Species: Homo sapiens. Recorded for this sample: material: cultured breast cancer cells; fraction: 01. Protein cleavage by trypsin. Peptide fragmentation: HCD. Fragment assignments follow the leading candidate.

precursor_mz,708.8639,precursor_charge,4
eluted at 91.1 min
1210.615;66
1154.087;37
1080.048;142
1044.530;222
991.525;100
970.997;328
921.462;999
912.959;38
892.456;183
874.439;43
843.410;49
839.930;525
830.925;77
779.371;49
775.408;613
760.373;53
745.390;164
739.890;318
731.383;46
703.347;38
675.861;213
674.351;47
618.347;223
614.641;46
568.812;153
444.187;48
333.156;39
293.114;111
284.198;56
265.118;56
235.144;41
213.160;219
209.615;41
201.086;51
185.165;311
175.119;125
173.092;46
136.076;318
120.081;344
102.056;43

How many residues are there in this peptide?
A total of 26 residues.

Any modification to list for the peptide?
No, none.

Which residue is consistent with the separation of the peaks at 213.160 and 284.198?
Spacing 71.038 -> alanine (A), residue mass 71.037.

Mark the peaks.
y1 +R 175.12; y10++ 568.81; y11++ +V 618.35; y12++ +D 675.86; y13++ +Q 739.89; y14++ +A 775.41; y15++ +E 839.93; y16++ +Y 921.46; y16+++ 614.64; y17++ +V 971.00; y18++ +F 1044.53; y19++ +A 1080.05; y22++ +GGF 1210.62; b2 +VL 213.16; b3 +A 284.20; b7 674.35; b8 +A 745.39; b9 +F 892.46; b10 +V 991.53; y13-NH3++ 731.38; y15-H2O++ 830.93; b9-H2O 874.44; a2 185.17; internal AE-CO 173.09; internal AE 201.09; internal YE-CO 265.12; internal YE 293.11; internal GGFA 333.16; imm. E 102.06; imm. F 120.08; imm. Y 136.08

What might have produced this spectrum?
1. VLAEGGFAFVYEAQDVGSGREYALKR: 99%

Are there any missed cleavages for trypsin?
Count: 2. Location: after R20 and K25.

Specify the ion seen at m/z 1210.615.
Ion y22++ is the peak at m/z 1210.615: the last 22 residues (GGFAFVYEAQDVGSGREYALKR), charge 2+.

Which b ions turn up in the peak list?
b2, b3, b7, b8, b9 and b10.